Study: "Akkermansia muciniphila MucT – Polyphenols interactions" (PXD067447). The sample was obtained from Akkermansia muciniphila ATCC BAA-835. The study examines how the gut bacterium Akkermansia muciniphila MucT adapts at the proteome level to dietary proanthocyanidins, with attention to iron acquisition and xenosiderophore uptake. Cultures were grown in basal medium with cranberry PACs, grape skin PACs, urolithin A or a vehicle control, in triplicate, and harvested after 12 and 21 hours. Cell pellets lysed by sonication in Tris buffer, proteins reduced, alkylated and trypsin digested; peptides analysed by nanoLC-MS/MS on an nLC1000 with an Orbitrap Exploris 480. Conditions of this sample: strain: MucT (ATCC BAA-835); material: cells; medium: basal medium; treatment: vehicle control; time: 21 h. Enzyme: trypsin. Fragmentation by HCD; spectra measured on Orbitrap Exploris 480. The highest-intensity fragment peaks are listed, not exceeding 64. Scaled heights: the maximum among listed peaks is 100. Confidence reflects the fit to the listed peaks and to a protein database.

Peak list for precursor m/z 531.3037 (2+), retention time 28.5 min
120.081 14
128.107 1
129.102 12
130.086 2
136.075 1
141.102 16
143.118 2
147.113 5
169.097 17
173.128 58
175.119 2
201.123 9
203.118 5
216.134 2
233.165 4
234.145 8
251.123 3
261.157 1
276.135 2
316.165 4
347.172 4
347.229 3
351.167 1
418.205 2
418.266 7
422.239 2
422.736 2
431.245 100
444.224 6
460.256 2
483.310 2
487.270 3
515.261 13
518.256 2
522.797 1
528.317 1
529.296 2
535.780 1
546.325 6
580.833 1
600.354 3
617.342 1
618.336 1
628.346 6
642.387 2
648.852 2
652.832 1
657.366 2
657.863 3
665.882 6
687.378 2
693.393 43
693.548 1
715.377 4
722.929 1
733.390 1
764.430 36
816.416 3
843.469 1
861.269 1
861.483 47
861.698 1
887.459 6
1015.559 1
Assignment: SIPAFQALSK
Chance of being right: 0.99
Mods: none
Elemental formula: C49H80N12O14
Calculated mass: 1060.5917 Da
Bonds covered: 8 of 9
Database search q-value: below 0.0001
Observed mass: 1060.593 Da
Ion assignments: 120.081 -> imm F; 129.102 -> y_1-H2O; 130.086 -> y_1-NH3; 141.102 -> internal PA-CO; 147.113 -> y_1; 169.097 -> internal PA; 173.128 -> a_2; 201.123 -> b_2; 216.134 -> y_2-H2O; 234.145 -> y_2; 276.135 -> internal FQ; 316.165 -> internal PAF; 347.172 -> internal AFQ; 347.229 -> y_3; 418.205 -> internal AFQA; 418.266 -> y_4; 422.239 -> y_8-H2O++; 422.736 -> y_8-NH3++; 431.245 -> y_8++; 444.224 -> internal PAFQ; 460.256 -> internal FQAL; 515.261 -> internal PAFQA; 528.317 -> y_5-H2O; 529.296 -> y_5-NH3; 546.325 -> y_5; 628.346 -> internal PAFQAL; 687.378 -> a_7; 693.393 -> y_6; 715.377 -> b_7; 764.430 -> y_7; 843.469 -> y_8-H2O; 861.483 -> y_8
Looks chimeric with: FMEGLKAANIDLDR, 3+, precursor 531.61. Ions: 175.119 -> y_1; 518.256 -> y_4; 816.416 -> y_7; 887.459 -> y_8; 1015.559 -> y_9